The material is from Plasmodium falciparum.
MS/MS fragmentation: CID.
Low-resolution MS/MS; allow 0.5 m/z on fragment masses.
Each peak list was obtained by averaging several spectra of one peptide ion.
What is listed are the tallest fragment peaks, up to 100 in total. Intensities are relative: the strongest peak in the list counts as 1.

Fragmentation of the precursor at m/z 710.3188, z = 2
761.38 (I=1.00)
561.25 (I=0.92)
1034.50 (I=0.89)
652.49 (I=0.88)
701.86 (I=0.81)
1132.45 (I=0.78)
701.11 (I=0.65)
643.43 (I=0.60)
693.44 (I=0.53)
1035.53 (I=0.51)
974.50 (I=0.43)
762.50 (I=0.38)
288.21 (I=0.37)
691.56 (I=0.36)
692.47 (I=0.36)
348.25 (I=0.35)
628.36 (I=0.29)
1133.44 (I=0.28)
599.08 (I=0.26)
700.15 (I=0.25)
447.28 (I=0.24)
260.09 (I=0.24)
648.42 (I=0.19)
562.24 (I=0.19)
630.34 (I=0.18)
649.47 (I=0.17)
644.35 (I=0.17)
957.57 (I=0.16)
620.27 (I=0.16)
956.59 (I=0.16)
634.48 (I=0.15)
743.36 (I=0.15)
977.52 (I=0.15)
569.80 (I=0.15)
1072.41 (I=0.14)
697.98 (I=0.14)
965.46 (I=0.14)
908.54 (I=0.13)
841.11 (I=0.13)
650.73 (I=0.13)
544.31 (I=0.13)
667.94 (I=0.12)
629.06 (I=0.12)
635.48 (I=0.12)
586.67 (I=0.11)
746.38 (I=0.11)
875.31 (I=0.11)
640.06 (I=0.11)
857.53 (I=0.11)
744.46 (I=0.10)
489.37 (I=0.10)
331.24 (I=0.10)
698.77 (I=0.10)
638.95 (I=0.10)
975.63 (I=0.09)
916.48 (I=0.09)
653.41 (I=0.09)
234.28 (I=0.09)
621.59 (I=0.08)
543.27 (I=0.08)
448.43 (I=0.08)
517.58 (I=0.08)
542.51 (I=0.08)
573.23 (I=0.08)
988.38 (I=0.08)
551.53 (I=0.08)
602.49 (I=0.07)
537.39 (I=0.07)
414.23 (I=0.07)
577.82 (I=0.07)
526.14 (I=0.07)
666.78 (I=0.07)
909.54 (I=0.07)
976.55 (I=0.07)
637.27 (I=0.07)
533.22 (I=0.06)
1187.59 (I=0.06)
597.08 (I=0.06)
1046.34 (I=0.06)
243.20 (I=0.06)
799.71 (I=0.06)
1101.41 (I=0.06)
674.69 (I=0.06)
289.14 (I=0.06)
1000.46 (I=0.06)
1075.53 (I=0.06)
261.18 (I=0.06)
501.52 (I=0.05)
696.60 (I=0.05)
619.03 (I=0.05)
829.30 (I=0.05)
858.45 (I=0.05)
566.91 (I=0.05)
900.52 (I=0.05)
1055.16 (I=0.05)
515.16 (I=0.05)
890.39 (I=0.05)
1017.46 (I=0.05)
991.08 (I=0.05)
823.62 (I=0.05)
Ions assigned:
- y2, 234.28
- y3, 348.25
- y4, 447.28
- y7, 761.38
- y8, 908.54
- y9, 1075.53
- y10, 1132.45
- y10^2+, 566.91
- b2, 288.21
- b6, 746.38
- b9, 1072.41
- y5-18, 543.27
- y5-17, 544.31
- y7-18, 743.36
- y8-18, 890.39
- y9-98, 977.52
- y9-98^2+, 489.37
- y10-98, 1034.50
- b4-98, 414.23
- b8-98, 875.31
- b9-98, 974.50
- a2, 260.09
- y5 or b5-98, 561.25
- precursor-18^2+, 701.11
- y4 M+1, 448.43
- y7 M+1, 762.50
- y8 M+1, 909.54
- b9-98 M+1, 975.63
- y10-98 M+1, 1035.53
- y10 M+1, 1133.44
Suggested sequence: TWGS(+79.97)FSLNVNSK (75%); or TWGSFS(+79.97)LNVNSK (25%)